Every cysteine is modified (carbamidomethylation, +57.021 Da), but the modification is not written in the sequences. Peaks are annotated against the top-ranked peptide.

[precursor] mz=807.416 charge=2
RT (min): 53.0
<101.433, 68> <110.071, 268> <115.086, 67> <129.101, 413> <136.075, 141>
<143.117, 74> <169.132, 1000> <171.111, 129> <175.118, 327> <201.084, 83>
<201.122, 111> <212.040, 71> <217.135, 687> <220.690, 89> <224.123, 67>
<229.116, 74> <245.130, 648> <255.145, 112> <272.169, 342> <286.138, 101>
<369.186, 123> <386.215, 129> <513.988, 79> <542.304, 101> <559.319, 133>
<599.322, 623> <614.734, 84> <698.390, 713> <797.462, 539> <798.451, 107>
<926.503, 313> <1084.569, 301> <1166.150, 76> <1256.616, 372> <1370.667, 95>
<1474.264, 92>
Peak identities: {"int(LG-CO)": 143.12, "int(LG)": 171.11, "y1": 175.12, "int(EV-CO)": 201.12, "a2": 217.14, "int(EV)": 229.12, "b2": 245.13, "y2-NH3": 255.15, "y2": 272.17, "int(LGD)": 286.14, "y3-NH3": 369.19, "y3": 386.22, "y5": 542.30, "y6": 599.32, "y7": 698.39, "y8": 797.46, "y9": 926.50, "y11": 1084.57, "y13": 1256.62}
Ranking: {"LMLGDGTEVVGGVNPR": 0.99}
Mods: none | Chemical formula: C68H116N20O23S | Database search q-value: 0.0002 | Source protein: Succinate--CoA ligase [ADP-forming] subunit alpha (sucD, Q9KY55) | Taxon: Streptomyces coelicolor | Order not shown by the fragments: L1-M2, G4-D5, G6-T7, G12-V13

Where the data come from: The analysed material came from Streptomyces coelicolor A3(2). Recorded for this sample: strain: A3(2); material: 70S ribosome fraction; genotype: wild type; treatment: untreated. Peptides were produced with trypsin as the protease. Spectra from Q Exactive, fragmentation method HCD.